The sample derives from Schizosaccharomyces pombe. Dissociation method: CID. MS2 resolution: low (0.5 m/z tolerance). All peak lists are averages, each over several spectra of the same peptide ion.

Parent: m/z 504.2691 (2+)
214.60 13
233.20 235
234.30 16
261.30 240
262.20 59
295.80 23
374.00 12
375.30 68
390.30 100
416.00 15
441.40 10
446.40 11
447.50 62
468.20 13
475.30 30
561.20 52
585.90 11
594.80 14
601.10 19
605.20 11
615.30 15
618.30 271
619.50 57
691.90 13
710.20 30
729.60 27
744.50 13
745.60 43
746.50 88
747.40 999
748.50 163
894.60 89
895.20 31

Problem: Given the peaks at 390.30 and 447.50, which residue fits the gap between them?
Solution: A residue mass of 57.02, that of glycine (G), matches the observed gap of 57.20.

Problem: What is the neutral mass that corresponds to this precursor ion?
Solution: (m/z − 1.00728) × 2 = 1006.524 Da.

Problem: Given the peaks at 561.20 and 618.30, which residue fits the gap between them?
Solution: A gap of 57.10 fits glycine (G), residue mass 57.02.

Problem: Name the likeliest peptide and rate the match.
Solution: LFEGWLSR, probability 0.99

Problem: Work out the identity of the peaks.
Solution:
- a2, 233.20
- b2, 261.30
- y3, 375.30
- b3, 390.30
- b4, 447.50
- y4, 561.20
- y5, 618.30
- b6, 746.50
- y6, 747.40
- y6 isotope, 748.50
- y7, 894.60

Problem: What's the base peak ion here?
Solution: The peak at m/z 747.40 is assigned to y6, which represents the last 6 residues (EGWLSR), charge 1+.

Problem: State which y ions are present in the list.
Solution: y3, y4, y5, y6 and y7.

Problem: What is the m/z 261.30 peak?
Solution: m/z 261.30 is due to b2, that is, the first 2 residues (LF), charge 1+.